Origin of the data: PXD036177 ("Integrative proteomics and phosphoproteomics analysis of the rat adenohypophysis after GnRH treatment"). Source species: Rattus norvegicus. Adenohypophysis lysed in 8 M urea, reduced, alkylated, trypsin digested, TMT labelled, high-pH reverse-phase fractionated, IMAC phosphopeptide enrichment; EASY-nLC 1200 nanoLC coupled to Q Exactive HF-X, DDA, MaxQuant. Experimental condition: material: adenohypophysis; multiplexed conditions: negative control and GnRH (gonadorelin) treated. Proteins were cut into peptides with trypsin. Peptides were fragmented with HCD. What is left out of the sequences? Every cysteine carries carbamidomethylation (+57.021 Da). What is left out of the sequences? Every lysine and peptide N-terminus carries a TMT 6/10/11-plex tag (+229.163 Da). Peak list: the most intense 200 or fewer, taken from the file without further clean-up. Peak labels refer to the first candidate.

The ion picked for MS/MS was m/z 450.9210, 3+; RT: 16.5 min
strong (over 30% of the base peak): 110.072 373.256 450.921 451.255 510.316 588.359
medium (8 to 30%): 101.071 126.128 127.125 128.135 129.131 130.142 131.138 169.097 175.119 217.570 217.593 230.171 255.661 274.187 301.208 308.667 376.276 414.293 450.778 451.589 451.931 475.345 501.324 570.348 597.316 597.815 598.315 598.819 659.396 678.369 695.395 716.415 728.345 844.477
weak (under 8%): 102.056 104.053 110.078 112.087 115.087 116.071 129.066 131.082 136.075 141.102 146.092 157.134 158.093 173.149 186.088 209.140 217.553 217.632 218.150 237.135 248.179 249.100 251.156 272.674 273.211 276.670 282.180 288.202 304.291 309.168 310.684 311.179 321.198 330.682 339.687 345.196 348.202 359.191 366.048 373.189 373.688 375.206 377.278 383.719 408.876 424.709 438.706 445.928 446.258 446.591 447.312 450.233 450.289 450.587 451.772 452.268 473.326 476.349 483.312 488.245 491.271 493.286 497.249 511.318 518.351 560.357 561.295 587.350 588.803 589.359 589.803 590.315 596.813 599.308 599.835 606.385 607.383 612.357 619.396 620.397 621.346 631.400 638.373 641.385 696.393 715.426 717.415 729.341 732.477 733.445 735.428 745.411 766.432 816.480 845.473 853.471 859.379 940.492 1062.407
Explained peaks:
- y1, 376.276
- y2, 475.345
- y3, 606.385
- y4, 735.428
- b1, 345.196
- b2++, 251.156
- b3++, 308.667
- b4++, 373.189
- b5++, 438.706
- b6++, 488.245
- y4-H2O, 717.415
- b4-NH3, 728.345
- b5-NH3, 859.379
- parent+++, 450.921
- immonium E, 102.056
- immonium M, 104.053
- immonium R-NH3, 112.087
- whole tag, 230.171
- tag reporter, 126.128
- tag reporter, 127.125
- tag reporter, 128.135
- tag reporter, 129.131
- tag reporter, 130.142
- tag reporter, 131.138
- b3++ isotope, 309.168
- b4++ isotope, 373.688
- y1 isotope, 377.278
- parent+++ isotope, 451.255
- parent+++ 2nd isotope, 451.589
- y2 isotope, 476.349
Peptide call: DRDEMVK
Conf.: 0.90
Mods: only the fixed ones | Molecular formula: C51[13C]8H101N13[15N]2O18S | Calculated mass: 1349.7379 Da | Explained intensity: 37% | Backbone bonds with an ion: 6 of 6 | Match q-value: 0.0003 | Protein: Plasma membrane calcium-transporting ATPase 2 (Atp2b2, P11506) | Species: Rattus norvegicus | Observed mass: 1349.741 Da | Residues whose order the peaks leave open: none